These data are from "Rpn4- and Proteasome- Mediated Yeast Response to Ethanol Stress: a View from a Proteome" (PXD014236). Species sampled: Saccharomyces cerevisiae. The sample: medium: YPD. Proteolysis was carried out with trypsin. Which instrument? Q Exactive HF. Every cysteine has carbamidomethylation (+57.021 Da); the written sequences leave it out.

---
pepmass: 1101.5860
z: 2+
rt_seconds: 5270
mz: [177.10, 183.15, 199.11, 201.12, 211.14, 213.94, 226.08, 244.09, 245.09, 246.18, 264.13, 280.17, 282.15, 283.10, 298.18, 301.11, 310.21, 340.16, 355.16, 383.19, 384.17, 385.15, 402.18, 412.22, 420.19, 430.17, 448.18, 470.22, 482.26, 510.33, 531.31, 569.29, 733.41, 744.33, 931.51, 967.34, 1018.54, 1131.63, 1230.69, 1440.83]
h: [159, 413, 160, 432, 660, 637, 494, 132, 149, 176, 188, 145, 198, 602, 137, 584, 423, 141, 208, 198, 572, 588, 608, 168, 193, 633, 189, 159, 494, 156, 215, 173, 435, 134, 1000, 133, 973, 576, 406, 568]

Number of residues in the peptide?
Length: 21 residues.

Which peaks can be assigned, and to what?
246.18: y2
531.31: y5
733.41: y7
931.51: y9
1018.54: y10
1131.63: y11
1230.69: y12
1440.83: y14
244.09: b2
301.11: b3
448.18: b4
226.08: b2-H2O
283.10: b3-H2O
430.17: b4-H2O
744.33: b7-H2O
420.19: a4
183.15: int. PI-CO
199.11: int. PT
201.12: int. IS
211.14: int. PI
280.17: int. SPI-H2O
298.18: int. SPI
310.21: int. PIV
412.22: int. INSP
510.33: int. PIVIS

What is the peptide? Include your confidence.
ENGFINSPIVISPTTTVGEVK
Certainty: 99%
Not ruled out: -

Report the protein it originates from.
Inosine-5'-monophosphate dehydrogenase 4 (IMD4, P50094), residues 119 to 139.

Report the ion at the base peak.
Peak m/z 931.51 -> y9: the last 9 residues (PTTTVGEVK), charge 1+.

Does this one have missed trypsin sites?
Missed sites: 0.

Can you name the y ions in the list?
y2, y5, y7, y9, y10, y11, y12 and y14.